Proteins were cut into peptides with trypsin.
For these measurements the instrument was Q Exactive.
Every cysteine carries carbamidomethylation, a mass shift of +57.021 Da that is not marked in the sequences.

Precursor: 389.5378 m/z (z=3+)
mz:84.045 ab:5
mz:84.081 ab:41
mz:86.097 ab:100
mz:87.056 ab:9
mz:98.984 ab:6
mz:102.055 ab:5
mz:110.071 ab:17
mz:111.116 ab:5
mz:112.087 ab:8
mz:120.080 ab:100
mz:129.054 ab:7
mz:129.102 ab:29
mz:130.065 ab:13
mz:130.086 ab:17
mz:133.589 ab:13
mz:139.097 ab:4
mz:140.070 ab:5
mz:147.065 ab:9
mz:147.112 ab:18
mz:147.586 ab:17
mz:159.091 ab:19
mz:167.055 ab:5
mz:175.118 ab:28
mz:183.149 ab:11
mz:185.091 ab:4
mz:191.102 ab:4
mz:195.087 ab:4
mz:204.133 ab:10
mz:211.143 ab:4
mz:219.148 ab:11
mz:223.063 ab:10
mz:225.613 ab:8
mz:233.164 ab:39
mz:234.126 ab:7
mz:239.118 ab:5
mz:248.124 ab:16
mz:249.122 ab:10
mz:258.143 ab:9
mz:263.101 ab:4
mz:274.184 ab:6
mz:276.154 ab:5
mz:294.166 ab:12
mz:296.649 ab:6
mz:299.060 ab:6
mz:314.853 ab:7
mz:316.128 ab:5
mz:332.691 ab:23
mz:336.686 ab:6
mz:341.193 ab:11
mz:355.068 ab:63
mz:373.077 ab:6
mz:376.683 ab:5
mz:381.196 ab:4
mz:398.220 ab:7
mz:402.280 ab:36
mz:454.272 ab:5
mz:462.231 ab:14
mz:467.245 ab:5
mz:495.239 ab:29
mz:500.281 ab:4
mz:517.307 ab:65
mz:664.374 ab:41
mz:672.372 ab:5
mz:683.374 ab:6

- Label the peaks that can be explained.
  y1 +K 147.112
y2 +E 276.154
y3 +W 462.231
y5 +PL 672.372
y5++ 336.686
b2 +RH 294.166
b2++ 147.586
b3 +S 381.196
b3++ 191.102
b4 +N 495.239
b4++ 248.124
b5++ +P 296.649
y1-H2O 129.102
y1-NH3 130.086
y2-H2O 258.143
y2-NH3++ 130.065
b4-H2O++ 239.118
a4 467.245
immonium E-H2O 84.045
immonium K-NH3 84.081
immonium L/I 86.097
immonium N 87.056
immonium E 102.055
immonium H 110.071
immonium R-NH3 112.087
immonium W 159.091

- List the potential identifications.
  1. RHSNPLWEK - high

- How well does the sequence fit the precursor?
  Expected m/z 389.5404; deviation -6.6 ppm.

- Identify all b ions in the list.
  b2, b3, b4 and b5.

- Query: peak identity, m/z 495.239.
  The ion at m/z 495.239 is b4, corresponding to the first 4 residues (RHSN), charge 1+.